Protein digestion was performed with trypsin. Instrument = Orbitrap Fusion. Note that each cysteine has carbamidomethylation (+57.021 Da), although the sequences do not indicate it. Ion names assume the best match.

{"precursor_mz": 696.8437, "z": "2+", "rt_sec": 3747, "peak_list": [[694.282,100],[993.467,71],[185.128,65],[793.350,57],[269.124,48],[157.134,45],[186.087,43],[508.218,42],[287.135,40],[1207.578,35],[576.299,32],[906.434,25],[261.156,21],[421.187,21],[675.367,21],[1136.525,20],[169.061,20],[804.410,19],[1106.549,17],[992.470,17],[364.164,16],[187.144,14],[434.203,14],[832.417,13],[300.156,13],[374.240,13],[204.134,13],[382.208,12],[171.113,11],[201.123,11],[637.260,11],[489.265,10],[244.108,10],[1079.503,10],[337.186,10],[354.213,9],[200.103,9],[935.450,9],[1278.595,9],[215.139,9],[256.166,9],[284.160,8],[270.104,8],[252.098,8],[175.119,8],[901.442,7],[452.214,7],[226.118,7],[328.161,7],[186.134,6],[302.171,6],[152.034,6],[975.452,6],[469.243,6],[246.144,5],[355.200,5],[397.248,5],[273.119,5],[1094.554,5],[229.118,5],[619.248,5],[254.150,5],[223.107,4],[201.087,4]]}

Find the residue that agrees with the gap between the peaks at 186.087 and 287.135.
Delta = 101.048; match: threonine (T) (residue mass 101.048).

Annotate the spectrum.
204.134 = y2 +GK, 364.164 = y3 +C, 421.187 = y4 +G, 508.218 = y5 +S, 637.260 = y6 +E, 694.282 = y7 +G, 793.350 = y8 +V, 906.434 = y9 +L, 993.467 = y10 +S, 1106.549 = y11 +L, 186.087 = b2 +GQ, 287.135 = b3 +T, 619.248 = y6-H2O, 975.452 = y10-H2O, 169.061 = b2-NH3, 269.124 = b3-H2O, 382.208 = b4-H2O, 469.243 = b5-H2O, 187.144 = int(TL-CO), 201.123 = int(LS), 215.139 = int(TL), 284.160 = int(TLS-H2O), 302.171 = int(TLS)

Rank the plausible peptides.
GQTLSLVGESGCGK (very high, 99%)
Likely also present: IAAGSGMEVSDLNK, 2+, precursor 696.35. Ions: 185.128 = b2, 256.166 = b3, 261.156 = y2, 374.240 = y3, 489.265 = y4, 576.299 = y5, 675.367 = y6, 804.410 = y7, 935.450 = y8, 992.470 = y9, 1079.503 = y10, 1136.525 = y11, 1278.595 = y13